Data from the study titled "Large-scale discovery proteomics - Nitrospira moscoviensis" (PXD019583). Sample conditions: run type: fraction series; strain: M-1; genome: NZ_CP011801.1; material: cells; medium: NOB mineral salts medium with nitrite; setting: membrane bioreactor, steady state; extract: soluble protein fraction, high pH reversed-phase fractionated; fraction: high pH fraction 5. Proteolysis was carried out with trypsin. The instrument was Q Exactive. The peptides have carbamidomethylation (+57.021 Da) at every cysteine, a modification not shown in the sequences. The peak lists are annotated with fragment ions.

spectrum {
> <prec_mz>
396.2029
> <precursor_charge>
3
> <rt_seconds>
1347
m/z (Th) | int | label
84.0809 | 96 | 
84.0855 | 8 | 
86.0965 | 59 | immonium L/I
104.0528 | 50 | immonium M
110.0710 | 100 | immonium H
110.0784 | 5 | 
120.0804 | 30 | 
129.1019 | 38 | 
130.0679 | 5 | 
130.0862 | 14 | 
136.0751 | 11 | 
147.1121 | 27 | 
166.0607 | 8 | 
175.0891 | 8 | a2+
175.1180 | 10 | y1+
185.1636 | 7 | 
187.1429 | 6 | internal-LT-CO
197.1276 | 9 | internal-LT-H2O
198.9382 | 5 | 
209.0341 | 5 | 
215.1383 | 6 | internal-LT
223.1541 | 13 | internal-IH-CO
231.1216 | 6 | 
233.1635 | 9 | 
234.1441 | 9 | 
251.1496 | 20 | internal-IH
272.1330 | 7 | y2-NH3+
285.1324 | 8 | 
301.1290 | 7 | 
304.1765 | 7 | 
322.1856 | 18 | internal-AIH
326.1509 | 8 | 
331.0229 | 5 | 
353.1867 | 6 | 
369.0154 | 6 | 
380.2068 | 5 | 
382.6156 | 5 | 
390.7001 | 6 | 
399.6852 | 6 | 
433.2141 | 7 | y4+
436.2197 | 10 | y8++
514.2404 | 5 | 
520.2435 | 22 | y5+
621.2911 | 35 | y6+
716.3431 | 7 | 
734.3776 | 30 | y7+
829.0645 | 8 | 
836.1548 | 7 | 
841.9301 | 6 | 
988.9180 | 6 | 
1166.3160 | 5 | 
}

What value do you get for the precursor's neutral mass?
M = (m/z − 1.00728) × 3 = 1185.587 Da.

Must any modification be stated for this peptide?
None to report.

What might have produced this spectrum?
MAIHLTSGSNR
Certainty: 0.99

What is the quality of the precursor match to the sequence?
The calculated m/z equals 396.2048; accordingly, the error equals -4.7 ppm.

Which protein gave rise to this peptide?
HTH cro/C1-type domain-containing protein (NITMOv2_1377, A0A0K2GAA3), residues 91 to 101.

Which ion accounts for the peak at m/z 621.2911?
The ion y6+ accounts for m/z 621.2911: the last 6 residues (TSGSNR), charge 1+.